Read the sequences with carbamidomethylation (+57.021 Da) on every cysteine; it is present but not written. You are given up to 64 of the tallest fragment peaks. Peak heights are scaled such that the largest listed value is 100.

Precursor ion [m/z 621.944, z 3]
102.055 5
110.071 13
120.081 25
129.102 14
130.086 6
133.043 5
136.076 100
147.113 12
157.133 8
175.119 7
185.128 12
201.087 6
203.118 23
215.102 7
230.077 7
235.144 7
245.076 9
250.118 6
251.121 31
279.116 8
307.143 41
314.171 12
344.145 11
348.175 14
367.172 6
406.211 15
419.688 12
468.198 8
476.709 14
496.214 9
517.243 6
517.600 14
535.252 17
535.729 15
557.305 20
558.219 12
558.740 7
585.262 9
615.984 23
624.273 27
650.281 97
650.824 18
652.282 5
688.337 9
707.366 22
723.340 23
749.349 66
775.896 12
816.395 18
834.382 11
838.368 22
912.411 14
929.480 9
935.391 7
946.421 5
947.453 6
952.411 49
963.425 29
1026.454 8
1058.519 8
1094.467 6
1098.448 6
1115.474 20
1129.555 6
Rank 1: TGAHEQVDNYVDEVCK [0.99]
Modified residues: only the fixed ones; Formula: C77H118N22O30S; Theoretical neutral mass: 1862.8105 Da; Bonds covered: 12 of 15; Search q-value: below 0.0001; Residues whose order the peaks leave open: T1-H4
Interpreted peaks:
136.076,Y immonium
650.281,y5+
749.349,y6+
952.411,b9+
307.143,y2+
624.273,b6+
723.340,b7+
838.368,b8+
1115.474,b10+
535.252,y4+
406.211,y3+
129.102,y1-H2O+
912.411,y7+
476.709,b9++
110.071,H immonium
147.113,y1+
419.688,b8++
344.145,int(VDE)
245.076,int(DE)
496.214,b5+
468.198,b9-NH3++
1026.454,y8+
935.391,b9-NH3+
230.077,int(DN)
215.102,int(VD)
1098.448,b10-NH3+
367.172,b4+
517.243,y4-H2O+
130.086,y1-NH3+
133.043,C(cam) immonium
102.055,E immonium
Further peaks fit a co-eluting peptide: IAEIQDNNIGR/2 at m/z 621.83, with y1+ 175.119, b2+ 185.128, b3+ 314.171, y6+ 688.337, y7+ 816.395, y8+ 929.480, y9+ 1058.519, y10+ 1129.555

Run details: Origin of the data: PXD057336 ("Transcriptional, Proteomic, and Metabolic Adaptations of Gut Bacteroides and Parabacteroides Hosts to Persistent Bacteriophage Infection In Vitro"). Digestion protease: trypsin. MS instrument: Orbitrap Exploris 480 | fragmentation: HCD.